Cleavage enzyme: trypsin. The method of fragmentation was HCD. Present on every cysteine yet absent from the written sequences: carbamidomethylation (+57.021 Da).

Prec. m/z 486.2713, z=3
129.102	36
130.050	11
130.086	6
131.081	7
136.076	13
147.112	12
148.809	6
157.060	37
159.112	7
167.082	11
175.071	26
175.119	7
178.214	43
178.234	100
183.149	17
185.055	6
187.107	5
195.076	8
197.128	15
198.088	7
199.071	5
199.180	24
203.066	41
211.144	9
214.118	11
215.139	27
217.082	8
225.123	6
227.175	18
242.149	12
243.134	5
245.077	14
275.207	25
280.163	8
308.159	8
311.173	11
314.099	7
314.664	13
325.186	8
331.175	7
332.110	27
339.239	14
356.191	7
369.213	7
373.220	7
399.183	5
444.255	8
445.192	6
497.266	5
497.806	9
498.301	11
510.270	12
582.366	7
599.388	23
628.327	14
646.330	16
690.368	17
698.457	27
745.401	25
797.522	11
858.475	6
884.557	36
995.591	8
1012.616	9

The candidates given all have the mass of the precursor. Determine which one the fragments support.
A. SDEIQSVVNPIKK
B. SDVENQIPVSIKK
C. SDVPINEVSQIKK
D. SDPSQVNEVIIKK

Best fit: A
Totals of matched b and y ions: 10 for A, 3 for B, 4 for C and 3 for D.

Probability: 99%
Ion assignments:
- 129.102: y1-18
- 130.086: y1-17
- 147.112: y1
- 175.071: a2
- 185.055: b2-18
- 203.066: b2
- 275.207: y2
- 311.173: int(VNP)
- 314.099: b3-18
- 325.186: int(NPI)
- 332.110: b3
- 339.239: int(PIK)
- 445.192: b4
- 497.806: y9-18^2
- 498.301: y9-17^2
- 582.366: y5-17
- 599.388: y5
- 698.457: y6
- 797.522: y7
- 884.557: y8
- 995.591: y9-17
- 1012.616: y9